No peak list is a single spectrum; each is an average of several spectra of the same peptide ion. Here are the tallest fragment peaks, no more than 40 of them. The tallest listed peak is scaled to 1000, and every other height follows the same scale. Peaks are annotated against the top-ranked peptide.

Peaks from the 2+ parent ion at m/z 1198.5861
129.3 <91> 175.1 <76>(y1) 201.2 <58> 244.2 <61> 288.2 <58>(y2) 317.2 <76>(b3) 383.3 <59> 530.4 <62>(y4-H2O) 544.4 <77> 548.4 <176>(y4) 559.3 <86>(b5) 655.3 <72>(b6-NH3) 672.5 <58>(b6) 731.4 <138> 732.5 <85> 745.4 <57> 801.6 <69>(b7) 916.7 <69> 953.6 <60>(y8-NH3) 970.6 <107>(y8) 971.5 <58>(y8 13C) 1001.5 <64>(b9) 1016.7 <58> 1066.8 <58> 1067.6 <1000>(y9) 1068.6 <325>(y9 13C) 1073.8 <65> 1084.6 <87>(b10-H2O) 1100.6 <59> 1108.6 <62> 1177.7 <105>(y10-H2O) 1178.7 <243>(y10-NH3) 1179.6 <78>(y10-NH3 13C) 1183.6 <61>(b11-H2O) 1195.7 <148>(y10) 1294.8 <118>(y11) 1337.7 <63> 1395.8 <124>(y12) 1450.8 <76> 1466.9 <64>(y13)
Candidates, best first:
  SNDLELEEATVQPPPIDEMLR | 99%
Formula: C102H166N26O38S
Calculated mass: 2395.1577 Da

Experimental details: organism=Zea mays. The fragmentation method was HCD. Fragments were measured at unit resolution, so match them within 0.5 m/z.